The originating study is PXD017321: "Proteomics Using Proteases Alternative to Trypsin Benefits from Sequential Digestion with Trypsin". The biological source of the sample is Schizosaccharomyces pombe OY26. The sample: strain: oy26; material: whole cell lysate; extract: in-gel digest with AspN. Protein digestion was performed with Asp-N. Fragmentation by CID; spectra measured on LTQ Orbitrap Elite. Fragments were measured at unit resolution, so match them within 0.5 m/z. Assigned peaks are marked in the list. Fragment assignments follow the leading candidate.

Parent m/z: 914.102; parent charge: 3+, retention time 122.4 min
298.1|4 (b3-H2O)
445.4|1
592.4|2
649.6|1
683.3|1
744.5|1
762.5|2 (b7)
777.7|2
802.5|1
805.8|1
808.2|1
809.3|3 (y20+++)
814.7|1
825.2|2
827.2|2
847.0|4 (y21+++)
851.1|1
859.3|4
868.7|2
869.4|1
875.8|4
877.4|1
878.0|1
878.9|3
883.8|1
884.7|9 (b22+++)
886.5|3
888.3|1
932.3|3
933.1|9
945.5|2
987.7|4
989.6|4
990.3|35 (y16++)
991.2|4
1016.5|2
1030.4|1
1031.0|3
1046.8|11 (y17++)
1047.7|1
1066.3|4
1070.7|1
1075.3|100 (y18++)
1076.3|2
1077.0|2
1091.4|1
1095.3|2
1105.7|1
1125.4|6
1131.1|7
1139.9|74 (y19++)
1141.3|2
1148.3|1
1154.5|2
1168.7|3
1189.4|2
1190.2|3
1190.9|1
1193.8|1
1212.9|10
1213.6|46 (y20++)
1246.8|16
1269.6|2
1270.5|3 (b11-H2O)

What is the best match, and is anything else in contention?
DSLFEGIDFYTSITRARFEELC[Carbamidomethyl]A
Probability correct: 99%

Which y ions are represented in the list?
y16, y17, y18, y19, y20 and y21.

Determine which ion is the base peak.
The signal at m/z 1075.3 corresponds to y18++, namely the last 18 residues (GIDFYTSITRARFEELCA), charge 2+.

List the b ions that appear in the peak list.
b7 and b22.

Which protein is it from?
Probable heat shock protein ssa2 (ssa2, O59855), residues 283 to 305.